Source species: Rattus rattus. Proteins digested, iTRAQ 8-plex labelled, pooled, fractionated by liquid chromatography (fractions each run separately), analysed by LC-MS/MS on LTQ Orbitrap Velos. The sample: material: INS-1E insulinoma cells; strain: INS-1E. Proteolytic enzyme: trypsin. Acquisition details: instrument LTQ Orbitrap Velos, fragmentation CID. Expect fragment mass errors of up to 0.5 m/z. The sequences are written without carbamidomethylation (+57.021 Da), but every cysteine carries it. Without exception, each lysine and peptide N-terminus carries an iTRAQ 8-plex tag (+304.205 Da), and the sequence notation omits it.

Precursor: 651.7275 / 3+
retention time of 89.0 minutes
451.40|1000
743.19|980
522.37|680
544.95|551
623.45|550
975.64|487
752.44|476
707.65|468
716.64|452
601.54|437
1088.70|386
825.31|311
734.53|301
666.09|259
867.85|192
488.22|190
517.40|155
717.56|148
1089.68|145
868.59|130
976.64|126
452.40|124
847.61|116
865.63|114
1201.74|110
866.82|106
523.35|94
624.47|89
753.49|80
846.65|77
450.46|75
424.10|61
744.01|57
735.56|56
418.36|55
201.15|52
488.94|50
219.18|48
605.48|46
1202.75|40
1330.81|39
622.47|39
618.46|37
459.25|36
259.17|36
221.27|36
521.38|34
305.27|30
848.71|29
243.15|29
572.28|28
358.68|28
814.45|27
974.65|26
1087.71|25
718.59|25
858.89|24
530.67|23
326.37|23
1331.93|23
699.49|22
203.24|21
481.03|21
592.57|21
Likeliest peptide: LVTVEELLETAK
Confidence: 99%
Elemental formula: C74[13C]14H153N19[15N]2O27
Calculated mass: 1952.1655 Da
Precursor mass error: -2.5 ppm
Bonds covered: 10 of 11
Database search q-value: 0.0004
From protein: T-complex 11 like 1 (Tcp11l1, A0A8I5ZPS2)
Position in protein: 60-71
Measured neutral mass: 1952.161 Da
Stretches of unproven order: V4-E5
Peaks accounted for: b1 (418.36), y1 (451.40), y1 isotope (452.40), b6^2+ (488.22), b2 (517.40), y2 (522.37), y2 isotope (523.35), b7^2+ (544.95), b8-H2O^2+ (592.57), b8^2+ (601.54), y3-H2O (605.48), b3 (618.46), y3 (623.45), y3 isotope (624.47), b9^2+ (666.09), b4-H2O (699.49), b10-H2O^2+ (707.65), b10^2+ (716.64), b11-H2O^2+ (743.19), y4 (752.44), y4 isotope (753.49), b5 (846.65), y5-H2O (847.61), y5-H2O isotope (848.71), y5 (865.63), b6 (975.64), b6 isotope (976.64), b7 (1088.70), b7 isotope (1089.68), b8 (1201.74), b8 isotope (1202.75), b9 (1330.81), b9 isotope (1331.93)